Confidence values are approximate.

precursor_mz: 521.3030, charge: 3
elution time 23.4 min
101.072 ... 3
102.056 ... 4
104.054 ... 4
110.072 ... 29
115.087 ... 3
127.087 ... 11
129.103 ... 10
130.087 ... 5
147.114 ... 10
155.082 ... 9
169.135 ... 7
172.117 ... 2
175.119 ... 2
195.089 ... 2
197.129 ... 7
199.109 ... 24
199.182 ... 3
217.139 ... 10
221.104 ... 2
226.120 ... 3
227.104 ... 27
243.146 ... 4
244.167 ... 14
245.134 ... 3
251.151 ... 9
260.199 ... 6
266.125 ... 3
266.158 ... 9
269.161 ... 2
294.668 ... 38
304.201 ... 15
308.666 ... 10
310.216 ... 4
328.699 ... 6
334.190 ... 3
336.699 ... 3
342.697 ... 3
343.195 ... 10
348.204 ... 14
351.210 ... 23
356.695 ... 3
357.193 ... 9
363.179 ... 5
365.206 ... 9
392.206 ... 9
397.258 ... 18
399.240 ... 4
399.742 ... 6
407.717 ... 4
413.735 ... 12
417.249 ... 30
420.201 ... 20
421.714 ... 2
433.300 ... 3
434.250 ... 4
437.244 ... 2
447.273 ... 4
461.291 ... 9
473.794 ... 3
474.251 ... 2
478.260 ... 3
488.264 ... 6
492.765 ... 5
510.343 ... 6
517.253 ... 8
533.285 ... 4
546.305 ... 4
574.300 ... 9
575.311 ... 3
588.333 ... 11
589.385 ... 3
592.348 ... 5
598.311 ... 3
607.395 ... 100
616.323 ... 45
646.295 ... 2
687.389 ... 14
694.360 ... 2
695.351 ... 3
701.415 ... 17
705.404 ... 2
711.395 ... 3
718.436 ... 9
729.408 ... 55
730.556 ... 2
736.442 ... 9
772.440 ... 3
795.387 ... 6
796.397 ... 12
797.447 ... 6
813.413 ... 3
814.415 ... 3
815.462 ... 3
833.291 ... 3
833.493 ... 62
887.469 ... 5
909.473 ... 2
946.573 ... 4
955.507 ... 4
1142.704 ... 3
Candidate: GPQHPVLPEPLHLK
Match confidence: 99%
PTMs: none
Elemental formula: C73H116N20O18
Error: +6.1 ppm
Explained intensity: 72%
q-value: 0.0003
Protein match: NADH-quinone oxidoreductase subunit D (C3Y92_19015, A0A4P6HQX4)
Position in protein: 9-22
Neutral mass: 1560.887 Da
Peptide ends: one end was not made by the enzyme
Order not fixed by the main ion series: G1-P2, Q3-H4
Annotation: 147.11 is y1 | 260.20 is y2 | 397.26 is y3 | 510.34 is y4 | 607.40 is y5 | 304.20 is y5^2 | 736.44 is y6 | 833.49 is y7 | 417.25 is y7^2 | 946.57 is y8 | 473.79 is y8^2 | 1142.70 is y10 | 155.08 is b2 | 420.20 is b4 | 517.25 is b5 | 616.32 is b6 | 308.67 is b6^2 | 729.41 is b7 | 365.21 is b7^2 | 413.74 is b8^2 | 955.51 is b9 | 478.26 is b9^2 | 129.10 is y1-H2O | 130.09 is y1-NH3 | 718.44 is y6-H2O | 598.31 is b6-H2O | 711.40 is b7-H2O | 356.70 is b7-NH3^2 | 127.09 is a2 | 392.21 is a4 | 588.33 is a6 | 701.42 is a7 | 169.14 is internal PV-CO | 197.13 is internal PV | 199.11 is internal PE-CO | 226.12 is internal PQ | 227.10 is internal PE | 251.15 is internal LH | 266.13 is internal QH | 310.22 is internal PVL | 334.19 is internal HPV | 348.20 is internal PLH | 363.18 is internal PQH | 437.24 is internal LPEP | 447.27 is internal HPVL | 461.29 is internal PLHL | 574.30 is internal PEPLH | 687.39 is internal PEPLHL | 101.07 is imm(Q) | 102.06 is imm(E) | 110.07 is imm(H)

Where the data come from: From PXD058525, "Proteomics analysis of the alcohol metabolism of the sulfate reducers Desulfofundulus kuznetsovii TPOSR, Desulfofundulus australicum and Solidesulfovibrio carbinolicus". Experimental condition: material: cells; genotype: wild type; treatment: electron donor: methanol; dose: 20 mM; medium: sulfate basal medium with cobalt and vitamin B12; time: mid-exponential phase. The protease here was trypsin. Instrument: Orbitrap Exploris 480; fragmentation: HCD.